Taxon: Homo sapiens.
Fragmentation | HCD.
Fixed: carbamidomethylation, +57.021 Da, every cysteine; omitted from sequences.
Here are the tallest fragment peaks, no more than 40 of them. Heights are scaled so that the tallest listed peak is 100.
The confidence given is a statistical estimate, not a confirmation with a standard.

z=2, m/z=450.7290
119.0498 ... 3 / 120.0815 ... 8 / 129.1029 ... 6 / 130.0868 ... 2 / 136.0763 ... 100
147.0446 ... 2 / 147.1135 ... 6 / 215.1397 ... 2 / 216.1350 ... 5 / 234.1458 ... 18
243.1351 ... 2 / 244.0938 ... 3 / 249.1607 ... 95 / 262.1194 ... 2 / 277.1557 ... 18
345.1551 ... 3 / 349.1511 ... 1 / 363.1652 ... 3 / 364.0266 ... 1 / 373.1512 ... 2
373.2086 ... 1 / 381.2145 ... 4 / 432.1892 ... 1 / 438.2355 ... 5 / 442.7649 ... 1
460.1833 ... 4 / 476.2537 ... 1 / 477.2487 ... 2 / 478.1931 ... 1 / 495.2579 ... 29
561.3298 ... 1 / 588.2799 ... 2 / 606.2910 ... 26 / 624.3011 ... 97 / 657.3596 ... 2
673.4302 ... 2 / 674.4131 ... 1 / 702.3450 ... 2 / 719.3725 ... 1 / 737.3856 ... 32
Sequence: YLEGGFSK (99%)
Modifications: none; Elemental formula: C42H61N9O13; Mass error: +5.1 ppm; Explained intensity: 93%; Cleavages seen: 7 of 7; Protein: Dual specificity protein phosphatase 6 (DUSP6, Q16828); Protein positions: 131-138; Taxon: Homo sapiens; Precursor neutral mass: 899.443 Da; Order not shown by the fragments: none
Ion assignments:
* 136.0763 = Y immonium
* 624.3011 = y6
* 249.1607 = a2
* 737.3856 = y7
* 495.2579 = y5
* 606.2910 = y6-H2O
* 234.1458 = y2
* 277.1557 = b2
* 120.0815 = F immonium
* 129.1029 = y1-H2O
* 147.1135 = y1
* 438.2355 = y4
* 216.1350 = y2-H2O
* 381.2145 = y3
* 244.0938 = int EGG
* 243.1351 = int LE
* 215.1397 = int LE-CO
* 130.0868 = y1-NH3
* 477.2487 = y5-H2O
* 262.1194 = int GGF
* 349.1511 = int GGFS
* 719.3725 = y7-H2O